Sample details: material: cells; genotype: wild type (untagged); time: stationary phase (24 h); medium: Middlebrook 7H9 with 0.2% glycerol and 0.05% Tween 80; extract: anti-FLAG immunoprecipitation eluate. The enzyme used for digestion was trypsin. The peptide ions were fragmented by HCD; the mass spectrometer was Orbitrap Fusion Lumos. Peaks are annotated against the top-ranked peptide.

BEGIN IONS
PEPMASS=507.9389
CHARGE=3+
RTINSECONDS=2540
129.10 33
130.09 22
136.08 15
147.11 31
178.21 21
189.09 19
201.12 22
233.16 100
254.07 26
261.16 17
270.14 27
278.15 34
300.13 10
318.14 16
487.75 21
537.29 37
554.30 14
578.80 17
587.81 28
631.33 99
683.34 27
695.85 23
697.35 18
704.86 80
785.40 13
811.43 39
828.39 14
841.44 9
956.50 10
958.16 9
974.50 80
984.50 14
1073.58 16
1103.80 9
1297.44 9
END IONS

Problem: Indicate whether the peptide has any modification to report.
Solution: None.

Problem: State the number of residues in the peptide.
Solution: Length: 12 residues.

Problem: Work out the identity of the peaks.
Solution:
- y(1)+ +K, 147.11
- y(2)+ +M, 278.15
- y(4)+ +YL, 554.30
- y(5)+ +E, 683.34
- y(6)+ +K, 811.43
- y(7)+ +Y, 974.50
- y(7)++, 487.75
- y(8)+ +V, 1073.58
- y(8)++, 537.29
- y(9)++ +T, 587.81
- y(10)++ +S, 631.33
- y(11)++ +F, 704.86
- b(2)+ +LF, 261.16
- y(1)-H2O+, 129.10
- y(1)-NH3+, 130.09
- y(9)-H2O++, 578.80
- y(11)-H2O++, 695.85
- a(2)+, 233.16
- internal-ST, 189.09
- internal-TV, 201.12
- immonium Y, 136.08

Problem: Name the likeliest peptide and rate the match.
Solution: LFSTVYKEYLMK
Estimated confidence: 99%